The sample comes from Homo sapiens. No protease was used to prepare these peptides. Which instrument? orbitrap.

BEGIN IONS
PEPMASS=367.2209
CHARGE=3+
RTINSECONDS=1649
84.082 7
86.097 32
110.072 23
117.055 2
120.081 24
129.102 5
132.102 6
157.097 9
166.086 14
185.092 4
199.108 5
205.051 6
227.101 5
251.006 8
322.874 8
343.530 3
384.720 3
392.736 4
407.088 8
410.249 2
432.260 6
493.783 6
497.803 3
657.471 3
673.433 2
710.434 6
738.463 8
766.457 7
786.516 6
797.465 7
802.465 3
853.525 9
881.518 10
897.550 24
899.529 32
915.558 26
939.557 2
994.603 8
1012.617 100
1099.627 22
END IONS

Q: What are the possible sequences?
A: SPEEKRKII (prob. 99%)

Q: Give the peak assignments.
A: immonium K-NH3 84.082, immonium L/I 86.097, y1 132.102, a2 157.097, b2 185.092, PE-CO internal 199.108, PE internal 227.101, y8-H2O(2+) 497.803, y5 657.471, y6 786.516, y7-H2O 897.550, y7 915.558, y8-H2O 994.603, y8 1012.617

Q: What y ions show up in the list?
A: y1, y5, y6, y7 and y8.

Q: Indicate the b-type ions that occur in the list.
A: b2.

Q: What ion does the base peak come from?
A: The peak at m/z 1012.617 is assigned to y8, which represents the last 8 residues (PEEKRKII), charge 1+.

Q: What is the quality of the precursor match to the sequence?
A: The m/z should be 367.2205 in theory, so the error is +1.1 ppm.